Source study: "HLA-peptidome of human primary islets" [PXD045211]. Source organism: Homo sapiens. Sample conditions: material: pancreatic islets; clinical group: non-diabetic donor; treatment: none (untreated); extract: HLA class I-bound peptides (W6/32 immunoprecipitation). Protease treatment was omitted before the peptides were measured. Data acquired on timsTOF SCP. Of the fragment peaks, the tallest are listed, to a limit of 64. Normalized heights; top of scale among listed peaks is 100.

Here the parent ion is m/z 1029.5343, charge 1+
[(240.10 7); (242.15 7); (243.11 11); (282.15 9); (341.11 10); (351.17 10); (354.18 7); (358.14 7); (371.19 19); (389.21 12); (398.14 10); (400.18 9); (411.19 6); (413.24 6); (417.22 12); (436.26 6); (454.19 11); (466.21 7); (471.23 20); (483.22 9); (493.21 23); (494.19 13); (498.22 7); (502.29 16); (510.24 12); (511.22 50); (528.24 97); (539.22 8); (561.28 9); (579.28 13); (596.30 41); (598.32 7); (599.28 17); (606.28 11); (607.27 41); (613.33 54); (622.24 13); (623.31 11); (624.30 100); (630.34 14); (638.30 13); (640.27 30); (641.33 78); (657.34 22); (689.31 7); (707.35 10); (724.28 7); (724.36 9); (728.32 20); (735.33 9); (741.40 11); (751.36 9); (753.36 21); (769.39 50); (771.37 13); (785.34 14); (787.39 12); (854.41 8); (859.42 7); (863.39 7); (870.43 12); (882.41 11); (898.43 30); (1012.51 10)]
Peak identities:
m/z 242.15: QI internal
m/z 243.11: NQ internal
m/z 358.14: DNQ internal
m/z 371.19: y3-H2O
m/z 389.21: y3
m/z 400.18: b4
m/z 471.23: LDNQ internal
m/z 502.29: y4
m/z 510.24: b5-H2O
m/z 511.22: b5-NH3
m/z 528.24: b5
m/z 613.33: y5-NH3
m/z 623.31: b6-H2O
m/z 624.30: b6-NH3
m/z 630.34: y5
m/z 641.33: b6
m/z 741.40: a7
m/z 751.36: b7-H2O
m/z 769.39: b7
m/z 859.42: y7
m/z 870.43: a8
m/z 898.43: b8
m/z 1012.51: p-NH3
Likeliest peptide: GLDNQIQEI (very high, 99%)
PTMs: none | Theoretical neutral mass: 1028.5138 Da | Precursor error: +12.8 ppm | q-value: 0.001 | Protein match: 26S proteasome regulatory subunit 4 (PSMC1, P62191) | Species: Homo sapiens | Order taken from the database: G1-L2, D3-N4